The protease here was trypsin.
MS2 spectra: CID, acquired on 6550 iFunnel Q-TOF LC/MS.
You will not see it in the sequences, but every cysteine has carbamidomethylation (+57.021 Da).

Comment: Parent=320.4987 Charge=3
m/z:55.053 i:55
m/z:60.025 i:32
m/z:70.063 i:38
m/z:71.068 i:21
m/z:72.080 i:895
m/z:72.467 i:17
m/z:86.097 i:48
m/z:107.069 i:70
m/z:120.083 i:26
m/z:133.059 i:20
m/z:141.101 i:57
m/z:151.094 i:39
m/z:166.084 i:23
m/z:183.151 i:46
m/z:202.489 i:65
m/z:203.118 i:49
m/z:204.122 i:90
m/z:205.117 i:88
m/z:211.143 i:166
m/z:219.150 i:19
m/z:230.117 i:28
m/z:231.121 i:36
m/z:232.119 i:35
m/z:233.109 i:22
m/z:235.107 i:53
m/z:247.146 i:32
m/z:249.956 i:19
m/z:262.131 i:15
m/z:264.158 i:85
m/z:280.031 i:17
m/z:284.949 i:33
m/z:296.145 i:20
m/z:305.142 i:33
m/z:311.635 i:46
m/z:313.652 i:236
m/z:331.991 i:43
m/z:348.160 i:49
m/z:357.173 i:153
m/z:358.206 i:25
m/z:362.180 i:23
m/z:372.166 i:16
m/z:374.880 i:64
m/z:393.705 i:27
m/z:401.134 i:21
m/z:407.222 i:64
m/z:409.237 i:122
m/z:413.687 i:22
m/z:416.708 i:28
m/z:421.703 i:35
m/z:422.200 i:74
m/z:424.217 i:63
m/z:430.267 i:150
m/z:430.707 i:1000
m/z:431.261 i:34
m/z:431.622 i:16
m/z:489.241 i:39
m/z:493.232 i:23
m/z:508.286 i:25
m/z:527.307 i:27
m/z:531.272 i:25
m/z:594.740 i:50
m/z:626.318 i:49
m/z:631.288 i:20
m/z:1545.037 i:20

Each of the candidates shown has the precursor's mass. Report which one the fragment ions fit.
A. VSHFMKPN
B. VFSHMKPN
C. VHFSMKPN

B
Count of matched b and y ions: 5 for A, 9 for B and 6 for C.

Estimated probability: 0.99
Fragment matches:
133.059,y1
230.117,y2
358.206,y3
489.241,y4
626.318,y5
313.652,y5++
357.173,y6++
430.707,y7++
247.146,b2
305.142,y5-NH3++
421.703,y7-H2O++
422.200,y7-NH3++
219.150,a2
235.107,internal-FS
372.166,internal-FSH
70.063,imm. P
72.080,imm. V
120.083,imm. F